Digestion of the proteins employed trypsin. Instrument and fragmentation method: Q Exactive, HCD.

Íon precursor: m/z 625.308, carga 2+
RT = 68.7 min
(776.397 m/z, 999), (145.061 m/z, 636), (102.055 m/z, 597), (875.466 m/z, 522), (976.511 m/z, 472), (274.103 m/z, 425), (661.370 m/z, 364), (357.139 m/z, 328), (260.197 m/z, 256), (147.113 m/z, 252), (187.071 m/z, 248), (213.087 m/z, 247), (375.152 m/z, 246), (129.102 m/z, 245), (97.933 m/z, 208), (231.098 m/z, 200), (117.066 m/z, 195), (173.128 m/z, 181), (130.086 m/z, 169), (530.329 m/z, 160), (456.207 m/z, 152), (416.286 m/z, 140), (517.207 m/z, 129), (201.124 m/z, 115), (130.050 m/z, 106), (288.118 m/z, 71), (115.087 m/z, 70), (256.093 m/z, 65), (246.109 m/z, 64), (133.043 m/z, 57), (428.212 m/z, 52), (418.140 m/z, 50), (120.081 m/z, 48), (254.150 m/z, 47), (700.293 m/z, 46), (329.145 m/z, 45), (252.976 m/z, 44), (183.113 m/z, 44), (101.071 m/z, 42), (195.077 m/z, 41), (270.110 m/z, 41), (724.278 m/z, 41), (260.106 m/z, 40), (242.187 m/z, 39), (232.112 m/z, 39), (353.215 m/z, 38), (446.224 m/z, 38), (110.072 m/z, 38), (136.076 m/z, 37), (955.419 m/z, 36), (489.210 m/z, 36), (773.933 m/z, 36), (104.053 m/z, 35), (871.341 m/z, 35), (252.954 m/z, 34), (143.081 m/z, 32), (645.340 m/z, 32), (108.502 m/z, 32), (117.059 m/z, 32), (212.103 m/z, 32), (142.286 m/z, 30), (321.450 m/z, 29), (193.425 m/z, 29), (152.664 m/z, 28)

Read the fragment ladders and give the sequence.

The precursor ion (m/z 625.308, charge 2+) has a neutral mass of 1248.601 Da.

Beginning at water plus a proton (19.018), read the y ions from the C-terminus:
y1 147.113: +128.095 = K
y2 260.197: +113.084 = L/I
y 416.286: +156.089 = perhaps R, or G + V (order unknown)
y 530.329: +114.043 = N
y 661.370: +131.041 = M
y 776.397: +115.027 = D
y 875.466: +99.069 = V
y 976.511: +101.045 = T
Step from the last y ion to MH+: 273.10 = perhaps C(+57.02) + L/I, or S + W (order unknown)

b series, N-terminal residue first, counted from a proton (1.007):
b2 145.061: +144.054 = perhaps G + S (order unknown)
b3 274.103: +129.042 = E
b4 375.152: +101.049 = T

These steps get as far as {144.054}ETVDMN{156.089}LK, leaving the gaps open. Each L may be isoleucine.

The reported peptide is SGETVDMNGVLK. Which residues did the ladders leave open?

144.054: SG, 144.053 by calculation
156.089: GV, 156.090 by calculation
The whole peptide comes to 1248.602 Da, against 1248.601 measured.

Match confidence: almost certain
Peak annotations: 147.113 (y1 +K); 260.197 (y2 +L); 416.286 (y4 +GV); 530.329 (y5 +N); 661.370 (y6 +M); 776.397 (y7 +D); 875.466 (y8 +V); 976.511 (y9 +T); 145.061 (b2 +SG); 274.103 (b3 +E); 375.152 (b4 +T); 129.102 (y1-H2O); 130.086 (y1-NH3); 242.187 (y2-H2O); 256.093 (b3-H2O); 357.139 (b4-H2O); 456.207 (b5-H2O); 117.066 (a2); 246.109 (a3); 173.128 (internal TV-CO); 183.113 (internal TV-H2O); 187.071 (internal GE); 201.124 (internal TV); 213.087 (internal ET-H2O); 231.098 (internal ET); 270.110 (internal GET-H2O); 288.118 (internal GET); 418.140 (internal DMNG); 102.055 (Imm-E); 104.053 (Imm-M)